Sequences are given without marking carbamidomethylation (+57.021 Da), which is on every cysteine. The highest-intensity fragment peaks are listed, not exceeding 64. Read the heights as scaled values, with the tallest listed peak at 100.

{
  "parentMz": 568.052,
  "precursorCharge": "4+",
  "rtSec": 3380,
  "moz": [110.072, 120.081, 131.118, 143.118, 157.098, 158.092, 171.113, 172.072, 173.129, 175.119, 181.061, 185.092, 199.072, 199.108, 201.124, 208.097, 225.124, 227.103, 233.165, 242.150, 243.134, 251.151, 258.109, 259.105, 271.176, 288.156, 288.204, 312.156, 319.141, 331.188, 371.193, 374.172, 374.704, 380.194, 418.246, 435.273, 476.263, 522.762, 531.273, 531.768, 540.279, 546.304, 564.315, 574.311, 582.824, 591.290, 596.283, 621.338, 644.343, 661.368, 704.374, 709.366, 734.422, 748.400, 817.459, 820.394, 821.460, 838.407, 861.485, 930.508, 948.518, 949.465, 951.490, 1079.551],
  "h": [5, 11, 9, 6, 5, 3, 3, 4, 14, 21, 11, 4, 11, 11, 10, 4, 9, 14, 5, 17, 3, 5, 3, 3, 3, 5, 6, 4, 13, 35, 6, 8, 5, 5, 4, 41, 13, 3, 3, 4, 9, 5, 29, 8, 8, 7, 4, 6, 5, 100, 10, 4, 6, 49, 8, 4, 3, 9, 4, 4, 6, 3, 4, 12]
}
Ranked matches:
1. LQELHLSSNGLESLSPEFLR (0.99)
Mods: none
Theoretical neutral mass: 2268.1750 Da
Bond coverage: 14 of 19
Protein: Leucine-rich alpha-2-glycoprotein (LRG1, P02750)
Residues: 94-113
Neutral mass: 2268.179 Da
Order not fixed by the main ion series: L1-Q2, L4-H5, S8-G10, L11-E12
Assigned peaks:
110.072	imm(H)
120.081	imm(F)
143.118	int. GL-CO
157.098	int. SP-CO
158.092	y1-NH3
171.113	int. GL
172.072	int. NG
173.129	int. LS-CO
175.119	y1
185.092	int. SP
199.108	int. PE-CO
201.124	int. LS
225.124	b2-NH3
227.103	int. PE
242.150	b2
243.134	int. EL
251.151	int. LH
258.109	int. QE
259.105	int. SNG
271.176	y2-NH3
288.156	int. LSS
288.204	y2
331.188	y5++
371.193	b3
374.172	int. PEF
374.704	y6++
380.194	int. ELH
418.246	y3-NH3
435.273	y3
531.273	b10-H2O++
531.768	b10-NH3++
540.279	b10++
546.304	y4-H2O
564.315	y4
621.338	b5
644.343	y5-NH3
661.368	y5
734.422	b6
748.400	y6
821.460	b7
861.485	y7
930.508	y8-H2O
948.518	y8
1079.551	b10

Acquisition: The sample comes from Homo sapiens. The digesting enzyme was trypsin. Fragment ions were generated by HCD.